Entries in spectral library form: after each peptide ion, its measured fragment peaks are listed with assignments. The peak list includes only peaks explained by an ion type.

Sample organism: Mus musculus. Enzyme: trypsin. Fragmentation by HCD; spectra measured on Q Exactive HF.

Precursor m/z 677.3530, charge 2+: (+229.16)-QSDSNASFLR
101.07,6 "imm(Q)"
112.09,9 "imm(R-NH3)"
120.08,30 "imm(F)"
158.09,19 "y1-NH3"
175.12,100 "y1"
230.17,62 "intact tag"
271.18,10 "y2-NH3"
330.23,11 "a1"
358.23,14 "b1"
560.29,20 "b3"
647.32,6 "b4"
761.36,18 "b5"
794.42,31 "y7"
832.40,11 "b6"
901.42,12 "b7-H2O"
919.43,18 "b7"
996.47,15 "y9"
Confidence: 0.99